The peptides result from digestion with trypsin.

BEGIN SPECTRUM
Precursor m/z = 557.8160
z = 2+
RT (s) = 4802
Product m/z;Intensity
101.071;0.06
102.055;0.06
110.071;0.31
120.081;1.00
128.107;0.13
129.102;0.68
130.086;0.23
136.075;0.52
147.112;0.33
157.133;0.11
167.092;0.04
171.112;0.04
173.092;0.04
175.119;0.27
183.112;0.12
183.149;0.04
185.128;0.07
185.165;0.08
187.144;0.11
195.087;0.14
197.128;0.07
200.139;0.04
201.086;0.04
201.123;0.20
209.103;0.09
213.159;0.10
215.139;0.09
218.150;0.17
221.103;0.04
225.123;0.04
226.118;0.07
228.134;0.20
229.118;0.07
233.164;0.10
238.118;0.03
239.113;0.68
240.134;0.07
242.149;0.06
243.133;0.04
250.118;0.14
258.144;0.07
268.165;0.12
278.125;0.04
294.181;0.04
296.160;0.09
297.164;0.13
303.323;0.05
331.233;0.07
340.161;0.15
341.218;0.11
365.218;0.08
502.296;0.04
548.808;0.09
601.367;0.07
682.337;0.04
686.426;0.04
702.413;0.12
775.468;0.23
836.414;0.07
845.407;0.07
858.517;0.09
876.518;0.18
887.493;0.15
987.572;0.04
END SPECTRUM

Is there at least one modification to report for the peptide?
Modifications to report: none.

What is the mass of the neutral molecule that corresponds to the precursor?
1113.617 Da, which is the difference m/z − 1.00728 multiplied by 2.

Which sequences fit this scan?
THTPLTVFAK - 99%

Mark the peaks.
147.112  y1
218.150  y2
365.218  y3
775.468  y7
876.518  y8
239.113  b2
340.161  b3
129.102  y1-H2O
130.086  y1-NH3
200.139  y2-H2O
201.123  y2-NH3
221.103  b2-H2O
548.808  precursor-H2O(2+)
187.144  internal LT-CO
197.128  internal LT-H2O
215.139  internal LT
110.071  H immonium
120.081  F immonium

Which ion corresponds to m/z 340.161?
The annotation at m/z 340.161 is b3, which stands for the first 3 residues (THT), charge 1+.

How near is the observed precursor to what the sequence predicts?
Taking 557.8164 as the calculated m/z, the error equals -0.7 ppm.